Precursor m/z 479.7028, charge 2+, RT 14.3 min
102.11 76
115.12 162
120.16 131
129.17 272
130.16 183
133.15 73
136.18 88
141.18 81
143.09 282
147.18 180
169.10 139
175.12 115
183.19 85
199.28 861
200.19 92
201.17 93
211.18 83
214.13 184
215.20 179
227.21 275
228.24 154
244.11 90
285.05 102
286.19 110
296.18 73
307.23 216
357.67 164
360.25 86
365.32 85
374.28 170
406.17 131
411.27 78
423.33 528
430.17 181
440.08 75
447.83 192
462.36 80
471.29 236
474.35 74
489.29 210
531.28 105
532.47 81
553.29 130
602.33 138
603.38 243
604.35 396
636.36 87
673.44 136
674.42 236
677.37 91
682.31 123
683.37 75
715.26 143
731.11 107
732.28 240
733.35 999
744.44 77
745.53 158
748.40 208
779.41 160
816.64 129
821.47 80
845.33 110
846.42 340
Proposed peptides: {"M(+15.99)EEFVC(+57.02)K": "highly likely"}
Mods: oxidation on M1 and carbamidomethylation on C6
Protein: Adiponectin receptor protein 2 (ADIPOR2, Q86V24)
Location: 91-97
Fragment annotation: 129.17 -> y1-H2O, 307.23 -> y2, 147.18 -> y1, 406.17 -> b3 or y3, 553.29 -> y4 or b4, 682.31 -> y5

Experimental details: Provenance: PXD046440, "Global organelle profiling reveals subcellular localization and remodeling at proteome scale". The study covers Homo sapiens and Human coronavirus OC43. enzyme=trypsin. The spectra come from Orbitrap Fusion Lumos, and fragmentation was by HCD. Expect fragment mass errors of up to 0.5 m/z.